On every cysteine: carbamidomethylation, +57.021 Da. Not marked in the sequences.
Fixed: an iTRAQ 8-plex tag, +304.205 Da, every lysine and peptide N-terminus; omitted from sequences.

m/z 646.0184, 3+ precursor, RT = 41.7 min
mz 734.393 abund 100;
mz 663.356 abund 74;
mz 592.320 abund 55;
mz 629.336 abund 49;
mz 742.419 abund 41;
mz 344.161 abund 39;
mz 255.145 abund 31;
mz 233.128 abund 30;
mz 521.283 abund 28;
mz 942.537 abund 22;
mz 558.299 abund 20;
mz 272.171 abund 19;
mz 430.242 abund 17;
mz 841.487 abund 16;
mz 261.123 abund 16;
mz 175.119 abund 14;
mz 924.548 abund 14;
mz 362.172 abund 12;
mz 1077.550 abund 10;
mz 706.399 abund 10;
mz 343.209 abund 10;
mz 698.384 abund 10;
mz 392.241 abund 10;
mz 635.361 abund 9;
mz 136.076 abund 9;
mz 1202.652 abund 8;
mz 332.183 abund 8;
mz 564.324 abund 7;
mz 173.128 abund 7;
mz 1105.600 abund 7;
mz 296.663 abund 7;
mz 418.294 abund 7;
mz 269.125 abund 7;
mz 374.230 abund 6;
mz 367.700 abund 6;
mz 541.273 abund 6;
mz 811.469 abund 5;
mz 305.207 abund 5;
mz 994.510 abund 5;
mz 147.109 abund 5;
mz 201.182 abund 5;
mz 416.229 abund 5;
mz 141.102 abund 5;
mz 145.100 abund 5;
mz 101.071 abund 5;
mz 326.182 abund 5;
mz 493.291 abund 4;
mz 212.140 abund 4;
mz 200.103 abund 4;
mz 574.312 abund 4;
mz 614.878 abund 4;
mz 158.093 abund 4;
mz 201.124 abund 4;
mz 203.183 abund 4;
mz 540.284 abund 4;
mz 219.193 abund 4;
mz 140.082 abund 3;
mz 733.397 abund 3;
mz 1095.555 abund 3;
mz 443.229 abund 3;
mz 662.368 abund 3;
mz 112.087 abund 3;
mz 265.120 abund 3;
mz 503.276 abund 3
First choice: SEAAAPYTVLAQSAPR (confidence 99%)
Modified residues: only the fixed ones | Molecular formula: C78[13C]7H138N23[15N]O27 | Theoretical neutral mass: 1935.0368 Da | Mass error: -1.8 ppm | Explained intensity: 85% | Cleavages seen: 15 of 15 | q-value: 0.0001 | Neutral mass: 1935.033 Da
Annotation:
- b5, 734.393
- b4, 663.356
- b3, 592.320
- y6, 629.336
- y7, 742.419
- internal-PYT-H2O, 344.161
- y2-NH3, 255.145
- internal-PY-CO, 233.128
- b2, 521.283
- y9, 942.537
- y5, 558.299
- y2, 272.171
- y4, 430.242
- y8, 841.487
- internal-PY, 261.123
- y1, 175.119
- internal-PYT, 362.172
- b8-H2O, 1077.550
- a5, 706.399
- y3, 343.209
- b1, 392.241
- a4, 635.361
- immonium Y, 136.076
- y11, 1202.652
- a3, 564.324
- internal-TV-CO, 173.128
- y10, 1105.600
- y5-NH3, 541.273
- b7, 994.510
- immonium Q, 101.071
- y3-NH3, 326.182
- a2, 493.291
- internal-AQ, 200.103
- b3-H2O, 574.312
- y1-NH3, 158.093
- internal-TV, 201.124
- y5-H2O, 540.284
- b8, 1095.555
- immonium R-NH3, 112.087
- internal-YT, 265.120
- b2-H2O, 503.276

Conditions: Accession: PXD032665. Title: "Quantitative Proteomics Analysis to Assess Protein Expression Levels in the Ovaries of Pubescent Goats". The sample comes from Capra hircus. Conditions of this sample: strain: Anhui white goat; material: ovary; itraq mix: prepubertal and pubertal ovaries. Enzyme used for proteolysis: trypsin. MS instrument: Q Exactive HF.